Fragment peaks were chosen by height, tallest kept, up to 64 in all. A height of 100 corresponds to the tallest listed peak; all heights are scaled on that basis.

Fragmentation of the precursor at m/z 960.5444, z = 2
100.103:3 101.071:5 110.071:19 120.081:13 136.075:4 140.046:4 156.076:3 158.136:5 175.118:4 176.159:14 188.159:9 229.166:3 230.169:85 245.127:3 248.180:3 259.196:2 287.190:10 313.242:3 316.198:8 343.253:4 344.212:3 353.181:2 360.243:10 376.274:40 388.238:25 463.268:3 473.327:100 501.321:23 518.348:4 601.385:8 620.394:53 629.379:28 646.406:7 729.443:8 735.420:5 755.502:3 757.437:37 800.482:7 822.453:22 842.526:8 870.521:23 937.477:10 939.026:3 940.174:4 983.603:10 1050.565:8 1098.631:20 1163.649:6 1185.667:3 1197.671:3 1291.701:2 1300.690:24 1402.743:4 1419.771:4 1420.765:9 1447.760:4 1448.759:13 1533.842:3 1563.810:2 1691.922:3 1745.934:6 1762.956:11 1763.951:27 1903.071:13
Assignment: (tmt)-GTLQQLLDSDFPK(tmt) (prob. 99%)
Modified residues: a TMT 6/10/11-plex tag on the N-terminus and a TMT 6/10/11-plex tag on K13 | Formula: C81[13C]8H144N18[15N]2O26 | Theoretical neutral mass: 1919.0770 Da | Precursor error: -1.4 ppm | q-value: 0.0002 | Measured neutral mass: 1919.074 Da
Matched peaks:
101.071,immonium Q
120.081,immonium F
230.169,whole tag
245.127,int FP
259.196,a1
287.190,b1
360.243,a2
376.274,y1
388.238,b2
473.327,y2
501.321,b3
601.385,a4
620.394,y3
629.379,b4
729.443,a5
735.420,y4
757.437,b5
822.453,y5
842.526,a6
870.521,b6
937.477,y6
983.603,b7
1050.565,y7
1098.631,b8
1163.649,y8
1185.667,b9
1291.701,y9
1300.690,b10
1402.743,y10-NH3
1419.771,y10
1447.760,b11

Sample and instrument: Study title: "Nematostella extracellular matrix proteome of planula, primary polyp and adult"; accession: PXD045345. Sample organism: Nematostella vectensis. Sample details: material: decellularized mesoglea (extracellular matrix). The peptides come from proteins digested with trypsin. Acquisition instrument: Q Exactive.